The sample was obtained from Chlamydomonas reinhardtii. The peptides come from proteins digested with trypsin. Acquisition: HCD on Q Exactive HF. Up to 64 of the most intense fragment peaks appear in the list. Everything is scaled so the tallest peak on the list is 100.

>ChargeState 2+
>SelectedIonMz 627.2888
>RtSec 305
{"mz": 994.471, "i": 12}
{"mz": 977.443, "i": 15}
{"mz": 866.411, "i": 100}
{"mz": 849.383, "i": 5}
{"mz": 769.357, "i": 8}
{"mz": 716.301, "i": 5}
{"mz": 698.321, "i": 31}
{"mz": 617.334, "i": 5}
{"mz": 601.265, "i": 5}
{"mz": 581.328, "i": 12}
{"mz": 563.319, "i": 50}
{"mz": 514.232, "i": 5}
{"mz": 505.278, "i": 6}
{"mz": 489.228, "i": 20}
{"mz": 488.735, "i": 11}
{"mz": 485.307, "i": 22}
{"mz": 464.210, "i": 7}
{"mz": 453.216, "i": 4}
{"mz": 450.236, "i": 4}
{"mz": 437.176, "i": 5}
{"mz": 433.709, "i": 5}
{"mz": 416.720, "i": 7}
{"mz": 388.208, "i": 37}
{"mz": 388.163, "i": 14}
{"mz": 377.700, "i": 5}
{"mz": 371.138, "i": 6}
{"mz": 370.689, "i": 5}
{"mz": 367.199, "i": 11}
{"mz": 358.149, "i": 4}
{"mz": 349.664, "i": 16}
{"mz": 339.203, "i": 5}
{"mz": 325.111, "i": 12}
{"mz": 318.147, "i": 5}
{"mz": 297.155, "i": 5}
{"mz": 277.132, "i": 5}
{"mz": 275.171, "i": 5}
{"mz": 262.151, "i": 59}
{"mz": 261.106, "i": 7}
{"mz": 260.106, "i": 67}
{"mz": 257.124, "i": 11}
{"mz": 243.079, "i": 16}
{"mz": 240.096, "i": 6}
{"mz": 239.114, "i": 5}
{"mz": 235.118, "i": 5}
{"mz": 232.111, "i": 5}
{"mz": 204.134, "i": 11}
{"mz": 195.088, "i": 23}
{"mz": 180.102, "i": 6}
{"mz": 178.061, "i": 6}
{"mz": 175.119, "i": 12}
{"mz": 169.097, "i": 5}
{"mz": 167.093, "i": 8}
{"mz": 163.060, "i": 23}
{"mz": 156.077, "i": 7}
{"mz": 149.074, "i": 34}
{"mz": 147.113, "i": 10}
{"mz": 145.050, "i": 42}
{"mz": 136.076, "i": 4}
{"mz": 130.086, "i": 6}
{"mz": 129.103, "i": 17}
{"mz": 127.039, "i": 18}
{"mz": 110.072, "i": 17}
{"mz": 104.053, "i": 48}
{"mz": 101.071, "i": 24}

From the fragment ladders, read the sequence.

Given a precursor m/z of 627.2888 and a charge of 2+, the neutral mass equals 1252.563 Da.

Series: y; read from: C-terminus; start: water plus a proton (19.018):
y1 175.119: +156.101 = R
y2 262.151: +87.032 = S
y4 464.210: +202.059 = possibly A + M, or D + S (order not shown)
y5 601.265: +137.055 = H
y6 698.321: +97.056 = P
y7 769.357: +71.036 = A
y8 866.411: +97.054 = P
y9 994.471: +128.060 = Q
Step from the last y ion to MH+: 259.10 = possibly C(+57.02) + V, or M + Q (order not shown)

b ions, from the N-terminus, starting at a proton (1.007):
b2 260.106: +259.099 = possibly C(+57.02) + V, or M + Q (order not shown)
b3 388.163: +128.057 = Q

Reading, N- to C-terminus: [259.099]QPAPH[202.059]SR (unresolved stretches are given as masses).

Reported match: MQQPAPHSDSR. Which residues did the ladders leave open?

259.099 Da is MQ, whose residues add up to 259.099.
202.059 Da is SD, whose residues add up to 202.059.
The peptide's calculated mass is 1252.562 Da.

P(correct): 0.99
Annotation: 101.071 immonium Q, 104.053 immonium M, 110.072 immonium H, 169.097 internal PA, 175.119 y1, 232.111 a2, 235.118 internal PH, 243.079 b2-NH3, 257.124 internal QQ, 260.106 b2, 262.151 y2, 297.155 internal QPA, 349.664 y6++, 371.138 b3-NH3, 388.163 b3, 433.709 y8++, 437.176 internal PHSD, 464.210 y4, 488.735 y9-H2O++, 489.228 y9-NH3++, 601.265 y5, 698.321 y6, 769.357 y7, 849.383 y8-NH3, 866.411 y8, 977.443 y9-NH3, 994.471 y9